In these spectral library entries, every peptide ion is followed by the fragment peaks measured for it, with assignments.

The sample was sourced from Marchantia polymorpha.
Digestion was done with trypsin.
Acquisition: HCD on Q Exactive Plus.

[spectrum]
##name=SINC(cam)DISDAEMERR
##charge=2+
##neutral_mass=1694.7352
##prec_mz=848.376
质荷比        相对强度 (%)   归属
--------------------------------
102.097    10
103.411    9
109.548    11
120.639    9
170.987    12
173.128    22         a(2)
175.118    28         y(1)
201.123    13         b(2)
210.667    10
210.774    11
331.218    24         y(2)
349.116    10
396.195    13
406.648    12
475.192    12         b(4)
535.764    10
553.765    100        y(9) 2+
560.309    12
591.304    12         y(4)
705.814    12
748.308    21         y(12) 2+
791.377    31         y(6)
839.366    20         p-H2O 2+
839.864    51         p-NH3 2+
1067.778   16
1068.626   14
1509.364   16
Match probability: 99%

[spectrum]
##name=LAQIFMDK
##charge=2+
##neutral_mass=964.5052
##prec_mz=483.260
质荷比        相对强度 (%)   归属
--------------------------------
101.071    51         imm. Q
102.055    3
104.053    4          imm. M
120.081    41         imm. F
129.066    4
129.102    28         y(1)-H2O
130.086    15         y(1)-NH3
136.075    14
147.112    32         y(1)
157.133    100        a(2)
159.091    6
173.128    6
175.118    5
177.102    3
183.075    4
185.128    57         b(2)
196.144    4
197.128    15
200.102    23         AQ internal
201.123    4
202.154    3
214.154    15         QI-CO internal
215.138    6
224.139    5
226.118    6
227.101    3
229.133    13
233.164    7          IF-CO internal
242.149    9          QI internal
244.127    8          y(2)-H2O
251.120    5          FM-CO internal
257.128    7
261.158    14         IF internal
262.139    50         y(2)
262.166    3
270.627    7          y(4) 2+
279.115    4          FM internal
294.179    4
313.186    34         b(3)
371.208    3
372.189    11
373.205    7
375.167    3          y(3)-H2O
382.193    47         y(6)-H2O 2+
389.217    9          QIF internal
393.179    48         y(3)
394.142    10         FMD internal
403.233    26
427.234    4
432.258    3
460.253    5          AQIF internal
507.223    4          IFMD internal
515.298    3
540.247    82         y(4)
540.331    3
617.274    10
635.288    3
653.331    60         y(5)
763.375    14         y(6)-H2O
764.362    47         y(6)-NH3
781.389    48         y(6)
817.388    8
835.401    3          y(7)-NH3
852.426    70         y(7)
Match probability: 99%